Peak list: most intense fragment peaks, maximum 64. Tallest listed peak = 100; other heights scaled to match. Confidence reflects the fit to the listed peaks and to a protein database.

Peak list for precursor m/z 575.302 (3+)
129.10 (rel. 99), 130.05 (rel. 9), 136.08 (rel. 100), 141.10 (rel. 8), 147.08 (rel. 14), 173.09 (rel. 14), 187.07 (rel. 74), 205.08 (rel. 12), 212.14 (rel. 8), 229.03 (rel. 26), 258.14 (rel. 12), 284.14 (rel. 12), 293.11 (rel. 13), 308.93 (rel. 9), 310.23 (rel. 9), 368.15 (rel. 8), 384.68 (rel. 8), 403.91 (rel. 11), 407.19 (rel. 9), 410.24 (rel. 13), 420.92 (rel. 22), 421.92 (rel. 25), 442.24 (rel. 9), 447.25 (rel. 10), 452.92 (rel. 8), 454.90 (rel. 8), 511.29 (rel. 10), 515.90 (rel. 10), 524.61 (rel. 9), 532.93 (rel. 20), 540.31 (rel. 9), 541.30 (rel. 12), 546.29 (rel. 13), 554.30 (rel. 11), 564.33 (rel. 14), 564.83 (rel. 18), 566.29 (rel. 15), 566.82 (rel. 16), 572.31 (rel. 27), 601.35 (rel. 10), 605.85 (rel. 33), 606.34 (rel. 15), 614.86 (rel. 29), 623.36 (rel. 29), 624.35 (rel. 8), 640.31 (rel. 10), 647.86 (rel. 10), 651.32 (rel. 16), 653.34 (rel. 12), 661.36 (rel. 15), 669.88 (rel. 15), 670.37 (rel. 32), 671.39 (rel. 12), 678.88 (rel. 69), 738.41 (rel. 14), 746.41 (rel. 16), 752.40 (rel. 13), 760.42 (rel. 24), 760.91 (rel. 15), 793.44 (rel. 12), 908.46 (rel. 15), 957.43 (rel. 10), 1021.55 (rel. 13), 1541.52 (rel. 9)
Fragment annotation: 136.08 immonium Y | 187.07 y2-H2O | 205.08 y2 | 212.14 b2-H2O | 293.11 YE internal | 368.15 y3 | 442.24 RADV internal | 554.30 b5-H2O | 564.33 b11²⁺ | 564.83 b11²⁺ isotope | 572.31 b5 | 605.85 b12-H2O²⁺ | 606.34 b12-NH3²⁺ | 614.86 b12²⁺ | 669.88 b13-H2O²⁺ | 670.37 b13-NH3²⁺ | 671.39 b6 | 678.88 b13²⁺ | 760.42 b14²⁺
Possible sequences:
1. KTRADVKGGTLTQYEG: strong
Mods: none
Chemical formula: C73H122N22O26
Intensity explained: 44%
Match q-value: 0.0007
Protein: UTP--glucose-1-phosphate uridylyltransferase (UGP2, Q16851)
Measured neutral mass: 1722.884 Da
Stretches of unproven order: K1-D5, K7-L11, E15-G16

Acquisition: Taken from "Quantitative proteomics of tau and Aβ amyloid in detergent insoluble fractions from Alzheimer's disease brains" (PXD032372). Sampled organism(s): Homo sapiens. Conditions of this sample: material: frontal cortex; clinical group: Alzheimer's disease. The protein sample was treated with Lys-N for digestion. The peptide ions were fragmented by HCD; the mass spectrometer was Orbitrap Eclipse.